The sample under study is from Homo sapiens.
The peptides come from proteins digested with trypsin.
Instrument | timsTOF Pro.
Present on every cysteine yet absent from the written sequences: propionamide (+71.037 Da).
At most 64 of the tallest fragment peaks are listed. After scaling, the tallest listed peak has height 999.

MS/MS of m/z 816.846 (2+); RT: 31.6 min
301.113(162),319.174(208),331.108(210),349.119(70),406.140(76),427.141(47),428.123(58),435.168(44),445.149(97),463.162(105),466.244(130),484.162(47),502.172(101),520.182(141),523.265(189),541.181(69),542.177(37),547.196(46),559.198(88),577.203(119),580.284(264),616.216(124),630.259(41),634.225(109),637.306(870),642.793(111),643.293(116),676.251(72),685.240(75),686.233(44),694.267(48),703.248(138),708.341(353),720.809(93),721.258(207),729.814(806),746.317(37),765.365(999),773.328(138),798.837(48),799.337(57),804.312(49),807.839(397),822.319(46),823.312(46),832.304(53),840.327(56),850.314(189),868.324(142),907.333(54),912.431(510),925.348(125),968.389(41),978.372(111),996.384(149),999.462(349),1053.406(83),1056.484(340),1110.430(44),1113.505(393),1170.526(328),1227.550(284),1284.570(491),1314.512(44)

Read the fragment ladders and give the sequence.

The precursor ion (m/z 816.846, charge 2+) has a neutral mass of 1631.677 Da.

y fragments, read from the C-terminus, starting with one water and one proton (19.018):
y(n) 319.174: +300.156 = an unassigned stretch
y(n) 466.244: +147.070 = F
y(n) 523.265: +57.021 = G
y(n) 580.284: +57.019 = G
y(n) 637.306: +57.022 = G
y(n) 708.341: +71.035 = A
y(n) 765.365: +57.024 = G
y(n) 912.431: +147.066 = F
y(n) 999.462: +87.031 = S
y(n) 1056.484: +57.022 = G
y(n) 1113.505: +57.021 = G
y(n) 1170.526: +57.021 = G
y(n) 1227.550: +57.024 = G
y(n) 1284.570: +57.020 = G
Difference between MH+ and the last y ion: 348.11 = an unassigned stretch

b ions read from the N-terminal end; the starting point is a proton (1.007):
b(n) 349.119: +348.112 = maybe C(+71.04) + C(+71.04)
b(n) 406.140: +57.021 = G
b(n) 463.162: +57.022 = G
b(n) 520.182: +57.020 = G
b(n) 577.203: +57.021 = G
b(n) 634.225: +57.022 = G
b(n) 721.258: +87.033 = S
b(n) 868.324: +147.066 = F
b(n) 925.348: +57.024 = G
b(n) 996.384: +71.036 = A
b(n) 1053.406: +57.022 = G
b(n) 1110.430: +57.024 = G
b(n) 1314.512: +204.082 = a gap consistent with F + G
From the end of the b ladder to the whole peptide (MH+, less water): 300.16 = an unassigned stretch

These singly charged ions give only part of the sequence: {348.112}GGGGGSFGAGGGF{300.156}.

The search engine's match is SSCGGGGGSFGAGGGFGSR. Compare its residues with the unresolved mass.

348.112 Da is SSC(pam), whose residues add up to 348.110.
300.156 Da is GSR, whose residues add up to 300.155.
The whole peptide comes to 1631.675 Da, against 1631.677 measured.

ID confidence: near certain, 99%
Peak identities: y3+ at 319.174, y4+ at 466.244, y5+ at 523.265, y6+ at 580.284, y7+ at 637.306, y8+ at 708.341, y9+ at 765.365, y10+ at 912.431, y11+ at 999.462, y12+ at 1056.484, y13+ at 1113.505, y14+ at 1170.526, y15+ at 1227.550, y16+ at 1284.570, y16++ at 642.793, y17++ at 729.814, y18++ at 773.328, b3+ at 349.119, b4+ at 406.140, b5+ at 463.162, b6+ at 520.182, b7+ at 577.203, b8+ at 634.225, b9+ at 721.258, b10+ at 868.324, b11+ at 925.348, b12+ at 996.384, b13+ at 1053.406, b14+ at 1110.430, b16+ at 1314.512, y17-H2O++ at 720.809, b3-H2O+ at 331.108, b5-H2O+ at 445.149, b6-H2O+ at 502.172, b7-H2O+ at 559.198, b8-H2O+ at 616.216, b9-H2O+ at 703.248, b10-H2O+ at 850.314, b11-H2O+ at 907.333, b12-H2O+ at 978.372, a5+ at 435.168, a10+ at 840.327, a12+ at 968.389, precursor-H2O++ at 807.839, y16++ isotope at 643.293